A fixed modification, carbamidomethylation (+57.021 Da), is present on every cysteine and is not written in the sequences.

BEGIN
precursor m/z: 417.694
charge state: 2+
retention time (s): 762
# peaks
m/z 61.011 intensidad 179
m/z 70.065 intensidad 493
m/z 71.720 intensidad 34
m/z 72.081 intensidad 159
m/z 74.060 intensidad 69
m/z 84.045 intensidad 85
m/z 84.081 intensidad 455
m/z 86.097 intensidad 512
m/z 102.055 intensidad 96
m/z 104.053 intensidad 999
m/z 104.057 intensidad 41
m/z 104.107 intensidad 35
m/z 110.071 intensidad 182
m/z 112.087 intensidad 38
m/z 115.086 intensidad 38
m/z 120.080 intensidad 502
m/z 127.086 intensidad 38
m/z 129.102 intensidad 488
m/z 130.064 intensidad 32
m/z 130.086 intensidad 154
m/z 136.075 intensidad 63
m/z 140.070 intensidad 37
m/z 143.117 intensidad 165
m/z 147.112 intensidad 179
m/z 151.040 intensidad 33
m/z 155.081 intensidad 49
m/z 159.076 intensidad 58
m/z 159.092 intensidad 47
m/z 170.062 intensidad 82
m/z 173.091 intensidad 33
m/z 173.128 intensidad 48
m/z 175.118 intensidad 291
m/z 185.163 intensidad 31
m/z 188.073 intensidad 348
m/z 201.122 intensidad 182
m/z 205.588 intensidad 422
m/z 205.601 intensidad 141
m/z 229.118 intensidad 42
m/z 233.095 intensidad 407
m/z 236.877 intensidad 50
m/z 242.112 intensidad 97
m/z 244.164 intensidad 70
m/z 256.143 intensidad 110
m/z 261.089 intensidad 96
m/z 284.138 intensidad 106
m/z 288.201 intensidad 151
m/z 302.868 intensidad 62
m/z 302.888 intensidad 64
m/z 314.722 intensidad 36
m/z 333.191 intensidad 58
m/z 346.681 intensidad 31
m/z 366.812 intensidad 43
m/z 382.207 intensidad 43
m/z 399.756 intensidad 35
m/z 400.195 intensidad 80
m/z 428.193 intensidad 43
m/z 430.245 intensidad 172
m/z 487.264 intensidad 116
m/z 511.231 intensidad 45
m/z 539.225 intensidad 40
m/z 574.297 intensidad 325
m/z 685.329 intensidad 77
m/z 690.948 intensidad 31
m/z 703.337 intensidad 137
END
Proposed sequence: MESGPWK
Posterior probability: 0.99
Next best: none
Molecular formula: C37H55N9O11S
Explained intensity: 48%
Backbone bonds with an ion: 6 of 6
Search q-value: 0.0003
Protein match: Small ribosomal subunit protein mS39 (Ptcd3, Q14C51)
Residues: 232-238
Species: Mus musculus
Order not shown by the fragments: none
Assigned peaks:
y1 +K 147.112
y2 +W 333.191
y3 +P 430.245
y4 +G 487.264
y5 +S 574.297
y6 +E 703.337
b2 +ME 261.089
y1-H2O 129.102
y1-NH3 130.086
y6-H2O 685.329
a2 233.095
internal-SGP 242.112
internal-SGPW 428.193
P immonium 70.065
E-H2O immonium 84.045
K-NH3 immonium 84.081
E immonium 102.055
M immonium 104.053
W immonium 159.092

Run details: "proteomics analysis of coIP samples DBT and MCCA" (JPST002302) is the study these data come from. The sample was sourced from Mus musculus. Sample conditions: genotype: wild type; treatment: IgG control pull-down. Proteolytic enzyme: trypsin. MS instrument: Q Exactive | fragmentation: HCD.